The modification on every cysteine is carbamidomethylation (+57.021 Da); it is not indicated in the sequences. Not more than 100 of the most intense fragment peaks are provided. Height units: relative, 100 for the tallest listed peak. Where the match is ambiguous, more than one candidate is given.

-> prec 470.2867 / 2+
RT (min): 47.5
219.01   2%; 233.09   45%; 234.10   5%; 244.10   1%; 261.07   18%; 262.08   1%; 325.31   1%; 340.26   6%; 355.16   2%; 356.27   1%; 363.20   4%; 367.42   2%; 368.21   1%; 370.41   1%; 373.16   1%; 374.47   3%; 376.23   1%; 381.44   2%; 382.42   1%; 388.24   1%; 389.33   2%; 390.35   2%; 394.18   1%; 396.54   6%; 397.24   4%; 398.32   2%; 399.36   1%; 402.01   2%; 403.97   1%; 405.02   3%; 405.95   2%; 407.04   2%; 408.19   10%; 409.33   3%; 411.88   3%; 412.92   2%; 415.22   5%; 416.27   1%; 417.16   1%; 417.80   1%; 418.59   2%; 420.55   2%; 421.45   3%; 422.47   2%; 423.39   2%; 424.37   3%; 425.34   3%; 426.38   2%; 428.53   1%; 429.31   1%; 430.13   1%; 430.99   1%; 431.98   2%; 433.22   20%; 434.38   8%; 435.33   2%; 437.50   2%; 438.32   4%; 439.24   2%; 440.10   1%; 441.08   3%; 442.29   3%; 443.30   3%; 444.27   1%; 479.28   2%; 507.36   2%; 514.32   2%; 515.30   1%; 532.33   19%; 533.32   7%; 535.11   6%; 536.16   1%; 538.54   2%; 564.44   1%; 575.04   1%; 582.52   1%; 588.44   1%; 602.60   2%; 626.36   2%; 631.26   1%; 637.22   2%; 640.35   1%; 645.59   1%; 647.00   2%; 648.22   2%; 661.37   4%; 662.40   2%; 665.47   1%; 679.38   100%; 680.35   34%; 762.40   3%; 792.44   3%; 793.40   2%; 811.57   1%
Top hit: FIFVGTKK [0.99]
Theoretical neutral mass: 938.5589 Da
Mass error: -0.1 ppm
Bond coverage: 5 of 7
Taxon: Mesomycoplasma hyopneumoniae
Observed mass: 938.559 Da
Peaks accounted for: 233.09 is a2, 261.07 is b2, 340.26 is y6(2+), 408.19 is b3, 409.33 is b3 isotope, 415.22 is y4-H2O, 416.27 is y4-H2O isotope, 433.22 is y4, 434.38 is y4 isotope, 532.33 is y5, 533.32 is y5 isotope, 661.37 is y6-H2O, 662.40 is y6-H2O isotope, 679.38 is y6, 680.35 is y6 isotope, 792.44 is y7, 793.40 is b7

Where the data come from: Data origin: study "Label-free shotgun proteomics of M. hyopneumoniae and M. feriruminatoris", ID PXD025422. Species listed for the study: Mesomycoplasma hyopneumoniae 232 and Mycoplasma feriruminatoris. The sample: strain: 232; material: cells; medium: Hayflick medium without glucose with 0.5% sodium pyruvate; time: 48 h growth. Protease: trypsin. Spectra were acquired by CID fragmentation; the instrument was LTQ Orbitrap Velos. Expect fragment mass errors of up to 0.5 m/z.